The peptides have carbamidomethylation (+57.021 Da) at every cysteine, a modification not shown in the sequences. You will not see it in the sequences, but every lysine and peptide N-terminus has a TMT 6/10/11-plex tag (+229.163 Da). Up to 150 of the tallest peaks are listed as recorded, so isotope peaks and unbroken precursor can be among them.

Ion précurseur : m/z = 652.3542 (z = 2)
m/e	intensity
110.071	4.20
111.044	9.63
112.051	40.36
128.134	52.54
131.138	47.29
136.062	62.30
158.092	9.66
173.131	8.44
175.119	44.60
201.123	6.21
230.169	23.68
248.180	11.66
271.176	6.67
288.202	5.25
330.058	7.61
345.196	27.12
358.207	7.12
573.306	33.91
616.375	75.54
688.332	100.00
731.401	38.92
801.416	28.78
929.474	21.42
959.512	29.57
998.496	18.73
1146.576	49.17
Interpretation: DIDDLQSIR (firm)
PTMs: only the fixed ones; Precursor error: -3.4 ppm; Matched intensity: 75%; Neutral mass: 1302.694 Da; Order taken from the database: I2-D3
Ions assigned: {"175.119": "y1 +R", "288.202": "y2 +I", "616.375": "y5 +LQS", "731.401": "y6 +D", "959.512": "y8 +ID", "345.196": "b1 +D", "573.306": "b3 +ID", "688.332": "b4 +D", "801.416": "b5 +L", "929.474": "b6 +Q", "158.092": "y1-NH3", "271.176": "y2-NH3", "358.207": "y3-NH3", "998.496": "b7-H2O", "201.123": "SI internal", "230.169": "cleaved tag", "128.134": "reporter", "131.138": "reporter"}

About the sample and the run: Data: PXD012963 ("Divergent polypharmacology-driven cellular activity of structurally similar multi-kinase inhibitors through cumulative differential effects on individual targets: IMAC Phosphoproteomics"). The sample is from Homo sapiens. Sample conditions: strain: NCI-H1155; material: cells; health: lung cancer cell line; dose: 1 µM; time: 3 h; extract: IMAC phosphopeptide enrichment; tmt channels: DMSO vehicle, foretinib, cabozantinib (duplicates each). The digestion used trypsin. The data come from Q Exactive.